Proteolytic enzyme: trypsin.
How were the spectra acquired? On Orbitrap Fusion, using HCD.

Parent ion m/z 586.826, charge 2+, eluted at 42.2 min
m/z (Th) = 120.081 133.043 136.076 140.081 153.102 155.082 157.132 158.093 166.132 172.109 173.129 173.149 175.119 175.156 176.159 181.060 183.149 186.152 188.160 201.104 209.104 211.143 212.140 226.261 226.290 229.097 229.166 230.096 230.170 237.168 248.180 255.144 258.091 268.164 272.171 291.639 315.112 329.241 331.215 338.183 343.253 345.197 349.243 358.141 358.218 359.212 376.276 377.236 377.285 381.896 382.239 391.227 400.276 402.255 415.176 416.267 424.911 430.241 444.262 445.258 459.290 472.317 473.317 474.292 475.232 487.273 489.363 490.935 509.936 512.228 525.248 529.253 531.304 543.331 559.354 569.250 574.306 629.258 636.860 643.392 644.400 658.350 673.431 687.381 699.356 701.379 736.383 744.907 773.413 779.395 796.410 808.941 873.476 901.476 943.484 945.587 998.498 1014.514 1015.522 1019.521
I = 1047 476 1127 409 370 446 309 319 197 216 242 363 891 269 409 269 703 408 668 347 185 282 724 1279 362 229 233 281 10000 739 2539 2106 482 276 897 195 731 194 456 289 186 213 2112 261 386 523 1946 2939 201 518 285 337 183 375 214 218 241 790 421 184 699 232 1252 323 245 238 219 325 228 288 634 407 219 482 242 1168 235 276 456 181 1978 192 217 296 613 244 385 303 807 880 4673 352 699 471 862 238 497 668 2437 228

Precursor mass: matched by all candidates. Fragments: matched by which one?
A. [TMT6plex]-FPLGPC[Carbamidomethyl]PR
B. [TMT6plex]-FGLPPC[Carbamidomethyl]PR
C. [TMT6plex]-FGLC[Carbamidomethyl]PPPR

Selected: A, [TMT6plex]-FPLGPC[Carbamidomethyl]PR. Matched b and y ions per candidate: 9 for A, 7 for B and 5 for C.

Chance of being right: 95%
Peak labels: immonium F 120.081; immonium C(cam) 133.043; y1-NH3 158.093; y1 175.119; intact tag 230.170; y2-NH3 255.144; PLG internal 268.164; y2 272.171; GPC[Carbamidomethyl] internal 315.112; a1 349.243; b1 377.236; y3-NH3 415.176; b2 474.292; y4-NH3 512.228; PLGPC[Carbamidomethyl] internal 525.248; y4 529.253; y5-NH3 569.250; b4 644.400; y6 699.356; y7-NH3 779.395; y7 796.410; a6 873.476; b6 901.476